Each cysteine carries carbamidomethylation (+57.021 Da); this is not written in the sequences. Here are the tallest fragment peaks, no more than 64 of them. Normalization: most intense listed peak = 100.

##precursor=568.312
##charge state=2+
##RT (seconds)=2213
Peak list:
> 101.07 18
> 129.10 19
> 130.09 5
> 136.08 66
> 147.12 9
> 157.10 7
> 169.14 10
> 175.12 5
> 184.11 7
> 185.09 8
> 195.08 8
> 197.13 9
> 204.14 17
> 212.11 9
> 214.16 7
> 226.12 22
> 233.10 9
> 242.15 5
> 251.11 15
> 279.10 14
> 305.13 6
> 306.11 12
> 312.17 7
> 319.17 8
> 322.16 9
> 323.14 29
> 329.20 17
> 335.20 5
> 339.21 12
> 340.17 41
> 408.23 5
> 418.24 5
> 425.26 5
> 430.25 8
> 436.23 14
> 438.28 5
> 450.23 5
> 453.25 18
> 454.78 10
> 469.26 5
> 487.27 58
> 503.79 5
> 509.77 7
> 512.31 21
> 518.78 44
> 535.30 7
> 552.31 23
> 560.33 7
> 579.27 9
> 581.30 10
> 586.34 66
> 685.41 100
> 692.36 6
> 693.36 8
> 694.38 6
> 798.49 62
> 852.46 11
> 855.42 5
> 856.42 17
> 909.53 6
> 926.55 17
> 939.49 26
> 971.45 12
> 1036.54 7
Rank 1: VPSGTIYVDGK 99%
Modified residues: none
Backbone bonds with an ion: 8 of 10
From protein: Ribonuclease J (rnjA, A0A1D2KE14)
Protein's organism: Brochothrix thermosphacta
Precursor neutral mass: 1134.609 Da
Marked peaks: y1-H2O = 129.10, y1-NH3 = 130.09, immonium Y = 136.08, y1 = 147.12, a2 = 169.14, b2 = 197.13, y2 = 204.14, y3 = 319.17, y4 = 418.24, y10-H2O 2+ = 509.77, y10 2+ = 518.78, y5 = 581.30, y8 = 852.46, y9 = 939.49, y10 = 1036.54
Probably mixed in: YDYLEDTSK [z=2] - b2 = 279.10, y3 = 335.20, y4 = 450.23, y5 = 579.27, y6 = 692.36, y7 = 855.42

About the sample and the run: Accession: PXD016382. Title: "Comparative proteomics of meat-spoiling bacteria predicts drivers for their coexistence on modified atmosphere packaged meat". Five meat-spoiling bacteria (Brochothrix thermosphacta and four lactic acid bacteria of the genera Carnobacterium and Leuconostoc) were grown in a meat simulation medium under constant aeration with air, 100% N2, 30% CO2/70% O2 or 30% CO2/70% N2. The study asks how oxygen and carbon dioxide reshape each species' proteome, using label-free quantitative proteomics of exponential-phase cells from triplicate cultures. Conditions of this sample: material: bacterial cells; medium: meat simulation medium; time: exponential growth phase. The peptides result from digestion with trypsin. The fragmentation method was HCD, and the measurements were made on Q Exactive HF-X.